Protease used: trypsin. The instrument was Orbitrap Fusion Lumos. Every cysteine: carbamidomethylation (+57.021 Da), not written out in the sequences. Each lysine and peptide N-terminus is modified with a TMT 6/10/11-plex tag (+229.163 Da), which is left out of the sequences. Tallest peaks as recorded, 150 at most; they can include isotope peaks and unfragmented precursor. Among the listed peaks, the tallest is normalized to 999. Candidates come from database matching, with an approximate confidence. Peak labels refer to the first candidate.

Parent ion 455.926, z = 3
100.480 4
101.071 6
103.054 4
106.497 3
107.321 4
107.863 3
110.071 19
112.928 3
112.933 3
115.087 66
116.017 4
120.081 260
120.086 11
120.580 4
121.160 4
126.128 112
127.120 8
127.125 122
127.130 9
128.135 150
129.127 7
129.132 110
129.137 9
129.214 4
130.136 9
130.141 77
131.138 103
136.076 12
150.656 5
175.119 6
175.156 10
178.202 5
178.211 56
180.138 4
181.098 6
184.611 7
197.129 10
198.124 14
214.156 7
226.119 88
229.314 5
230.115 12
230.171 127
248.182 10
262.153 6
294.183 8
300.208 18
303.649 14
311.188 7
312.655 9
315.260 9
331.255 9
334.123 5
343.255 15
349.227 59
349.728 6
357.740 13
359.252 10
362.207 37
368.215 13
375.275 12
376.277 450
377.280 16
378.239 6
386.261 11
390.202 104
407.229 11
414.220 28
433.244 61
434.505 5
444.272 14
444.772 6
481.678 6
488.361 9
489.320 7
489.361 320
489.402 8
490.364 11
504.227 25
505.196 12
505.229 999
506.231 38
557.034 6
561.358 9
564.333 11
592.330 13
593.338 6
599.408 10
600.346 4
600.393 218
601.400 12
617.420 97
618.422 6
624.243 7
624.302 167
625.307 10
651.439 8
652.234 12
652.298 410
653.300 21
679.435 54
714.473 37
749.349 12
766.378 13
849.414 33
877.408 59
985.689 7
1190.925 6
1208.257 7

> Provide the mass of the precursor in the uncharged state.
Evaluating 3 × (m/z − 1.00728) gives 1364.756 Da.

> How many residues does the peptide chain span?
Residues: 7.

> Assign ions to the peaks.
376.277 → y1
489.361 → y2
617.420 → y3
714.473 → y4
357.740 → y4++
390.202 → b1
505.229 → b2
652.298 → b3
749.349 → b4
877.408 → b5
359.252 → y1-NH3
599.408 → y3-H2O
600.393 → y3-NH3
349.227 → y4-NH3++
362.207 → a1
624.302 → a3
849.414 → a5
198.124 → PQ-CO internal
226.119 → PQ internal
101.071 → imm(Q)
120.081 → imm(F)
230.171 → whole tag
126.128 → tag reporter
127.120 → tag reporter
127.125 → tag reporter
127.130 → tag reporter
128.135 → tag reporter
129.127 → tag reporter
129.132 → tag reporter
129.137 → tag reporter
130.136 → tag reporter
130.141 → tag reporter
131.138 → tag reporter
349.728 → y4-NH3++ isotope
377.280 → y1 isotope
490.364 → y2 isotope
506.231 → b2 isotope
601.400 → y3-NH3 isotope
618.422 → y3 isotope
625.307 → a3 isotope
653.300 → b3 isotope

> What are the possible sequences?
1) CDFPQIK (prob. 99%)